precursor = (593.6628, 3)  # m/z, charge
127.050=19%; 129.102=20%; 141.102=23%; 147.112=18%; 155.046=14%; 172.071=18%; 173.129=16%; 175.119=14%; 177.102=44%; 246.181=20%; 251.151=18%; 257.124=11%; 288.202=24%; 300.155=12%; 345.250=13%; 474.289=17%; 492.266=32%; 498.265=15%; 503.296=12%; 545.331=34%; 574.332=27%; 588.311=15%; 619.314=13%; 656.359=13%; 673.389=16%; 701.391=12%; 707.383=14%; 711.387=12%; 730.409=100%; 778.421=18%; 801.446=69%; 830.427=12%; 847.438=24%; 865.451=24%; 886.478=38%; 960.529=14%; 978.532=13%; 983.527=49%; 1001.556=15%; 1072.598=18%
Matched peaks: 147.11: y1 +K, 246.18: y2 +V, 345.25: y3 +V, 173.13: y3^2, 474.29: y4 +E, 545.33: y5 +A, 673.39: y6 +Q, 730.41: y7 +G, 801.45: y8 +A, 1001.56: y10 +SL, 1072.60: y11 +A, 172.07: b2 +GN, 707.38: b7, 778.42: b8 +A, 865.45: b9 +S, 978.53: b10 +L, 129.10: y1-H2O, 656.36: y6-NH3, 155.05: b2-NH3, 847.44: b9-H2O, 960.53: b10-H2O, 251.15: int(LH), 257.12: int(AGQ), 300.16: int(AEV)
Ranked matches:
#1 GNTALHIASLAGQAEVVK	high, 99%
Monoisotopic mass: 1777.9686 Da; Precursor error: -1.2 ppm; Intensity explained: 61%; Backbone bonds with an ion: 12 of 17

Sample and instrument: The sample originates from Homo sapiens. Experimental condition: material: frontal cortex; clinical group: Alzheimer's disease. Enzymatic digestion was performed using trypsin. Measured on Orbitrap Eclipse (HCD).